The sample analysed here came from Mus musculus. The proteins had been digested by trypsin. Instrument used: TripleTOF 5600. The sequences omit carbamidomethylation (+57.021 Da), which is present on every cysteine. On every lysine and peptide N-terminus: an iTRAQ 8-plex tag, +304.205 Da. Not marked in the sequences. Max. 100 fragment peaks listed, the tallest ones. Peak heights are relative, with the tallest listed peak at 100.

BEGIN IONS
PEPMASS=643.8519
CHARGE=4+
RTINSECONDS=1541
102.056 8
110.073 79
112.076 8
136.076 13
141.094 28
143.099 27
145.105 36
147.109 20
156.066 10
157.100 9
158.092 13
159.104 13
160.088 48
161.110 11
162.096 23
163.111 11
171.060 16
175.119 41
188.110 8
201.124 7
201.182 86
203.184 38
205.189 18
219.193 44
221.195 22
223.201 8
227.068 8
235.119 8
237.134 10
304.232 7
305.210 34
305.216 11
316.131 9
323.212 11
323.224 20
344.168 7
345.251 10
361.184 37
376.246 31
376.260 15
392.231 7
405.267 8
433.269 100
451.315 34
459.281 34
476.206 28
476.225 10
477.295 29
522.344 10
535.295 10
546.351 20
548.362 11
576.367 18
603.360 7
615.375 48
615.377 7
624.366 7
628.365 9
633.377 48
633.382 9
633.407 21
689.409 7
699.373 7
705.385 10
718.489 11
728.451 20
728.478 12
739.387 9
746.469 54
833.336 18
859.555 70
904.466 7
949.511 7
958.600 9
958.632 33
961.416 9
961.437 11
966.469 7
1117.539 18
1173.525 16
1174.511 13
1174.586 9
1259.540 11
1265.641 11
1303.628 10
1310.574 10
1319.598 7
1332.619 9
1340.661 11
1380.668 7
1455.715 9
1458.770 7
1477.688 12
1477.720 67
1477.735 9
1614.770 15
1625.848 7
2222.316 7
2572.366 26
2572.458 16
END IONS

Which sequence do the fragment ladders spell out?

A neutral mass of 2571.378 Da follows from the precursor at m/z 643.8519 with charge 4+.

With water plus a proton (19.018) as the starting point, the y ladder from the C-terminus reads:
y1 175.119: +156.101 = R
y ion 361.184: +186.065 = a gap, perhaps W, or A + D, or E + G
y ion 476.206: +115.022 = D
y ion 833.336: +357.130 = a gap of unknown composition
y ion 1265.641: +432.305 = K(+304.21)
y ion 1380.668: +115.027 = D
y ion 1477.720: +97.052 = P
y ion 1614.770: +137.050 = H
Last y ion to whole peptide (MH+): 957.62 = a gap of unknown composition

In the b series, reading runs from the N-terminus and begins at a proton (1.007):
b1 433.269: +432.262 = Q with the terminal +304.21
b2 546.351: +113.082 = L/I
b3 633.382: +87.031 = S
b4 746.469: +113.087 = L/I
b5 859.555: +113.086 = L/I
b6 958.632: +99.077 = V

Result: QLSLLVHPDK(357.130 Da)D(186.065 Da)R, incomplete where a mass is shown. L is written for L/I.

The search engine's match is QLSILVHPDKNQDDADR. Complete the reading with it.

357.130 Da is NQD, whose residues add up to 357.128.
186.065 Da is AD, whose residues add up to 186.064.
Calculated mass 2571.387 Da; observed 2571.378 Da.

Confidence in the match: 0.99
Fragment ions:
  433.269 b1
  110.073 imm H
  859.555 b5
  1477.720 y10
  746.469 b4
  175.119 y1
  361.184 y3
  305.210 whole tag
  958.632 b6
  476.206 y4
  546.351 b2
  728.451 b4-H2O
  833.336 y7
  1614.770 y11
  158.092 y1-NH3
  1265.641 y8
  633.382 b3
  615.377 b3-H2O
  1380.668 y9